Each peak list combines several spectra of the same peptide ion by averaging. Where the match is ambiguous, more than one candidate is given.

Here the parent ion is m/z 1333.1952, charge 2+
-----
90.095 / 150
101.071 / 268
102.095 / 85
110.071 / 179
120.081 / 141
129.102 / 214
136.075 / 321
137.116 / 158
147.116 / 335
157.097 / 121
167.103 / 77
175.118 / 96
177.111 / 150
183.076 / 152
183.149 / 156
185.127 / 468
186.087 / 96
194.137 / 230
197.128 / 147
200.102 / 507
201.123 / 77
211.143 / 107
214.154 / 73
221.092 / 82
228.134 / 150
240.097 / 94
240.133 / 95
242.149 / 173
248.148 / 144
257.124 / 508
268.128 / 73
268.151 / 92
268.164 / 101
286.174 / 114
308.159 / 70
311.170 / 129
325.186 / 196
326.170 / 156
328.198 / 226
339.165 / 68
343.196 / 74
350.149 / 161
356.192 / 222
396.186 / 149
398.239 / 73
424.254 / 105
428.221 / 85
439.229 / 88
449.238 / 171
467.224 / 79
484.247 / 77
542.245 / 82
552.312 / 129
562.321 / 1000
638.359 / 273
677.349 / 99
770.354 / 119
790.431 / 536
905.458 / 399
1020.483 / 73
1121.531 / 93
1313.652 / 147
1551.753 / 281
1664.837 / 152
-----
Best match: AQGVQLTAK(+57.02)LGYPITDDLDIYTR(+57.02) (confidence 0.40); or AQGVQLTAKLGYPITDDLD(+57.02)IYTR(+57.02) (confidence 0.05); or AQGVQLTAKLGYPITD(+57.02)DLDIYTR(+57.02) (confidence 0.05); or AQGVQLTAKLGYPITDD(+57.02)LDIYTR(+57.02) (confidence 0.05)
Same sequence; the site is what is uncertain.
Assignments (best match): b3 257.124 | b2 200.102 | Y immonium 136.075 | Q immonium 101.071 | a4 328.198 | b4 356.192 | b2-NH3 183.076 | b3-NH3 240.097 | b5-NH3 467.224 | b5 484.247 | b19-NH3 2+ 1020.483 | b4-NH3 339.165

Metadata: Organism: Escherichia coli. Fragmentation by HCD.